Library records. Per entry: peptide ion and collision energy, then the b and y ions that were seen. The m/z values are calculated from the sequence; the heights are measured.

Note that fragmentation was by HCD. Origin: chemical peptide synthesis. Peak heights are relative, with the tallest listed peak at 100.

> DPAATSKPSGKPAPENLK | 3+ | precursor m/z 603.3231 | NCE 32
147.113 21 y1
213.087 57 b2
260.197 5 y2
284.124 100 b3
300.671 5 y5^2
355.161 33 b4
374.240 10 y3
384.716 47 y7^2
456.209 17 b5
520.772 6 b11^2
569.317 33 y11^2
600.335 75 y5
633.364 14 y12^2
671.372 14 y6
676.880 19 y13^2
717.865 4 b15^2
727.404 64 y14^2
762.923 79 y15^2
768.425 92 y7
774.886 8 b16^2
798.441 55 y16^2
831.428 15 b17^2
1040.573 15 y10
1137.626 49 y11

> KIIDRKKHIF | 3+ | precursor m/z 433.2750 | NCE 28
166.086 27 y1
242.186 4 b2
279.170 17 y2
377.750 2 b6^2
414.764 12 y6^2
416.229 10 y3
441.798 4 b7^2
470.297 4 b4
472.277 6 y7^2
510.327 15 b8^2
528.819 74 y8^2
566.869 21 b9^2
585.361 100 y9^2
626.398 3 b5
672.419 3 y5
754.493 16 b6
882.588 4 b7
943.547 3 y7

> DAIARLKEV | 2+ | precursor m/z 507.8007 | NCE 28
118.086 6 y1
187.071 31 b2
247.129 12 y2
300.155 17 b3
358.227 4 y6^2
371.193 1 b4
375.224 7 y3
384.740 4 b7^2
414.769 44 y7^2
449.261 100 b8^2
450.287 34 y8^2
488.308 4 y4
527.294 12 b5
640.378 13 b6
644.409 15 y5
715.446 84 y6
768.473 80 b7
828.530 43 y7
897.515 11 b8

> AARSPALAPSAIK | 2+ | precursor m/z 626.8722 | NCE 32
147.113 32 y1
260.197 24 y2
299.183 8 b3
331.234 7 y3
334.198 2 b7^2
369.716 15 b8^2
386.215 4 b4
418.243 7 b9^2
434.269 1 y9^2
461.759 14 b10^2
497.277 6 b11^2
515.319 35 y5
553.819 1 b12^2
554.305 6 b6
586.356 10 y6
667.389 29 b7
699.440 2 y7
738.426 100 b8
770.477 1 y8
867.530 8 y9
922.510 11 b10
954.562 7 y10
993.548 57 b11
1106.632 28 b12

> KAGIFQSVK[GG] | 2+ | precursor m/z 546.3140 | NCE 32
200.139 5 b2
257.161 3 b3
261.156 100 y1
360.224 16 y2
366.706 2 b7^2
370.245 13 b4
447.256 13 y3
517.313 8 b5
575.315 4 y4
645.372 10 b6
722.383 6 y5
732.404 16 b7
831.472 59 b8
835.467 3 y6
892.489 4 y7
963.526 2 y8

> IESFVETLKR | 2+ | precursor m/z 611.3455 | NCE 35
175.119 19 y1
243.134 39 b2
303.214 5 y2
330.166 14 b3
373.232 5 y6^2
416.298 5 y3
446.766 8 y7^2
477.234 2 b4
490.282 18 y8^2
517.346 22 y4
554.803 10 y9^2
646.388 48 y5
745.457 46 y6
892.525 25 y7
979.557 100 y8
1108.600 28 y9

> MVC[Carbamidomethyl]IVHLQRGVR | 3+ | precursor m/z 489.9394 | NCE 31
175.119 4 y1
231.116 6 b2
364.730 2 y6^2
391.147 4 b3
433.259 7 y7^2
482.794 17 y8^2
539.336 20 y9^2
619.351 100 y10^2
668.885 22 y11^2